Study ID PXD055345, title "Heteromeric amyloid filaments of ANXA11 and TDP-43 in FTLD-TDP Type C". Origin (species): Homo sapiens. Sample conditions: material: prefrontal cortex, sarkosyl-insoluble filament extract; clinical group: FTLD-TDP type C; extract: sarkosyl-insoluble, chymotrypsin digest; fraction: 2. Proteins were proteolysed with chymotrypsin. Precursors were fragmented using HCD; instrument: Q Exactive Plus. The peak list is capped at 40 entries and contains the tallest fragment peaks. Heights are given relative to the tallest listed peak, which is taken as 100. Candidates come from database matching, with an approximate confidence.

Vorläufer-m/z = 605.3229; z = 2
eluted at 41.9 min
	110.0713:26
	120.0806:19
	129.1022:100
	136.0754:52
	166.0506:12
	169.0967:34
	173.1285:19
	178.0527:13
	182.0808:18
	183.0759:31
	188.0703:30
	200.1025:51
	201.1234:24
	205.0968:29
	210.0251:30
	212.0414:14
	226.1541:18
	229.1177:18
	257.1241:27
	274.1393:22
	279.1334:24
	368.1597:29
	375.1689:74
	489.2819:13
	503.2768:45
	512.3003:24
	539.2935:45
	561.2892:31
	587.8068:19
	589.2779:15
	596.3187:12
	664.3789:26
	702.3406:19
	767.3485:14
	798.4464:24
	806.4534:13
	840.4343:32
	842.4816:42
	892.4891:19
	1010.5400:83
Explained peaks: y1+ +W at 205.10, y2+ +Y at 368.16, y6+ at 840.43, y8+ +GI at 1010.54, b2+ +AQ at 200.10, b3+ +G at 257.12, b8+ at 842.48, b9++ +Y at 503.28, y9-NH3++ at 561.29, b2-NH3+ at 183.08, precursor-H2O++ at 596.32, Y immonium at 136.08
Candidate sequences:
- AQGISRTKYW 99%
Modified residues: none; Calculated mass: 1208.6302 Da; Error: +0.9 ppm; Intensity explained: 39%; Cleavages seen: 5 of 9; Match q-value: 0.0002; Protein match: Citrate synthase, mitochondrial (CS, O75390); Organism: Homo sapiens; Order not fixed by the main ion series: A1-Q2, S5-K8